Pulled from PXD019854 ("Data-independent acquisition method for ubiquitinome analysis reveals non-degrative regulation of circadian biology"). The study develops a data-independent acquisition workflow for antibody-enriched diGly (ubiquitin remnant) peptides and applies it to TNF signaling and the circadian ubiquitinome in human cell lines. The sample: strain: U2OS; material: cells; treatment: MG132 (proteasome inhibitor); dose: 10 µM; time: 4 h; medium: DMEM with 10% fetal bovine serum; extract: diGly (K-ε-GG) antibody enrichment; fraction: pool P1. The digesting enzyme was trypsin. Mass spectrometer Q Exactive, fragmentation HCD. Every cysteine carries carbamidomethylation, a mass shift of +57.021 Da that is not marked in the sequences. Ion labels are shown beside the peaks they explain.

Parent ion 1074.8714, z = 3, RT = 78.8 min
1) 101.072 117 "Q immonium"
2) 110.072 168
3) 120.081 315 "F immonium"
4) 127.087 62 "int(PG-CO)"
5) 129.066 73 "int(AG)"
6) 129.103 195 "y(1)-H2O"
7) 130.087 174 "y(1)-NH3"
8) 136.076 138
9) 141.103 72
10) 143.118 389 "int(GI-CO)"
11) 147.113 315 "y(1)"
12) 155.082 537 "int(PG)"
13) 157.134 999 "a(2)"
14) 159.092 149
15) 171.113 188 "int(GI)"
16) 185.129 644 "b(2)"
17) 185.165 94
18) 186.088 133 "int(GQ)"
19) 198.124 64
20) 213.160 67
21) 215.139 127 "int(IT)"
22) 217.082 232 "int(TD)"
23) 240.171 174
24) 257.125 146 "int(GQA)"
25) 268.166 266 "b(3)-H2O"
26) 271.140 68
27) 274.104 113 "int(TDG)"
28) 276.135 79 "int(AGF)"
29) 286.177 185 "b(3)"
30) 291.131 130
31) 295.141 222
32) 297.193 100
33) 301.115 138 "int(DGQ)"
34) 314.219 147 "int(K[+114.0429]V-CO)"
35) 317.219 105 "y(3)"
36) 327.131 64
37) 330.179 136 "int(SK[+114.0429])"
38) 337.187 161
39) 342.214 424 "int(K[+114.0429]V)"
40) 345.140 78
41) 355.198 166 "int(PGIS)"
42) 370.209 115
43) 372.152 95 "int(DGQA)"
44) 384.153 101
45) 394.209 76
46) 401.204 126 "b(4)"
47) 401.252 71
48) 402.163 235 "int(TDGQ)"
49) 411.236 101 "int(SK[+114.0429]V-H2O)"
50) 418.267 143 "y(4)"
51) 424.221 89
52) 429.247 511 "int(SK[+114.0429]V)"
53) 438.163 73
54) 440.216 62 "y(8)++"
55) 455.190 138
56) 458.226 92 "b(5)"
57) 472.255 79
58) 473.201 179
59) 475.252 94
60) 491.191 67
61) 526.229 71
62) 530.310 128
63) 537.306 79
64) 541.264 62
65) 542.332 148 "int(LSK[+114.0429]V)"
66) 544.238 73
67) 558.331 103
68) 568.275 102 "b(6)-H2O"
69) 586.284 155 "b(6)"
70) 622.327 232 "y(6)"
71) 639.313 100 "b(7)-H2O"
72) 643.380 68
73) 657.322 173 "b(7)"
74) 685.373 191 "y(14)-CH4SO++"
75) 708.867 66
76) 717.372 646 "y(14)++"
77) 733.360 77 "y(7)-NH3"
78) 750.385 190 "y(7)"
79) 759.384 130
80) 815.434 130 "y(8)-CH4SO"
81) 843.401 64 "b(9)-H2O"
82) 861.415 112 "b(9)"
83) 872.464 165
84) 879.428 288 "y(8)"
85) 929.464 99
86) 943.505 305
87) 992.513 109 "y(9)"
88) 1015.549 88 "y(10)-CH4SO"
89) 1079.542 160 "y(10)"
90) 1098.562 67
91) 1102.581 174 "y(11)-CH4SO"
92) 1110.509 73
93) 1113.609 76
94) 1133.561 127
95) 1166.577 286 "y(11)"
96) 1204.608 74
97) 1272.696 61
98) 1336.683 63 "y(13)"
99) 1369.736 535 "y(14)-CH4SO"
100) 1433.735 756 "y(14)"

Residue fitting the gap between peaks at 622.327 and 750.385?
With a residue mass of 128.059, glutamine (Q) matches the gap of 128.058.

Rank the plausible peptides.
{"AITDGQAGFGNDTLSK[+114.0429]VPGISSIEQGM[+15.9949]TGLK": 0.99}

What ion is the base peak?
The ion a(2) gives the peak at m/z 157.134; it corresponds to the first 2 residues (AI), charge 1+, minus CO.

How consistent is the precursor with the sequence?
Calc. m/z 1074.8698, error +1.5 ppm.